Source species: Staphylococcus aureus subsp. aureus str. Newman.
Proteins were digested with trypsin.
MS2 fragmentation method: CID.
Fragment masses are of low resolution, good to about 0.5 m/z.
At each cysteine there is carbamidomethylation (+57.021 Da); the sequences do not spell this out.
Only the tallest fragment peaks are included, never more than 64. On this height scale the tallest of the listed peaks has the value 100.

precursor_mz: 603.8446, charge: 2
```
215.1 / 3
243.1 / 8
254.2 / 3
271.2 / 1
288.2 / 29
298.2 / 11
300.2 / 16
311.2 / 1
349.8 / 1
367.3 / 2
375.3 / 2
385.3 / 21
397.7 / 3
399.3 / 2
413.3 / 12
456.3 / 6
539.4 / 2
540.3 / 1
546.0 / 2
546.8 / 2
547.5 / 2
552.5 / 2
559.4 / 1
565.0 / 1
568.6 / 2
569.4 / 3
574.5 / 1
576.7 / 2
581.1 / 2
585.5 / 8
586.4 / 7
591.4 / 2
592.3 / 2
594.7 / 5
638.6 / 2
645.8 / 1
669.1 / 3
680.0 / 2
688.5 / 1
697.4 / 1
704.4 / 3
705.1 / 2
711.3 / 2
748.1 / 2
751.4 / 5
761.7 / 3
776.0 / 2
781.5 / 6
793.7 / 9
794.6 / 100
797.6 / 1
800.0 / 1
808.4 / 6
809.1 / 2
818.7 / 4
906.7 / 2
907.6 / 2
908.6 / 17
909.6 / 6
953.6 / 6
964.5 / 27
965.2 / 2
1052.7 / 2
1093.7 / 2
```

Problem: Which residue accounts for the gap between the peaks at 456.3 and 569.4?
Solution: The match is leucine or isoleucine (L/I): gap 113.1, residue mass 113.1.

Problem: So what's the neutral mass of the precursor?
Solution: Evaluating 2 × (m/z − 1.00728) gives 1205.675 Da.

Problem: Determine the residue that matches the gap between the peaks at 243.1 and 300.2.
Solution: Gap of 57.1 observed, consistent with residue mass 57.0 for glycine (G).

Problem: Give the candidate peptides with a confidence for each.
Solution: LEGLPQISDVK[Label:13C(6)15N(2)] (confidence 0.99)

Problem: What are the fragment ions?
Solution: 254.2 -> y2 +VK[Label:13C(6)15N(2)], 456.3 -> y4 +SD, 569.4 -> y5 +I, 794.6 -> y7 +PQ, 397.7 -> y7++, 907.6 -> y8 +L, 964.5 -> y9 +G, 547.5 -> y10++ +E, 243.1 -> b2 +LE, 300.2 -> b3 +G, 413.3 -> b4 +L, 751.4 -> b7 +PQI, 953.6 -> b9 +SD, 215.1 -> a2, 385.3 -> a4

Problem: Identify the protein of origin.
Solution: UDP-N-acetylglucosamine 1-carboxyvinyltransferase 2 (murA2, P65456), residues 43 to 53.

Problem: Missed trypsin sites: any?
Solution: Zero.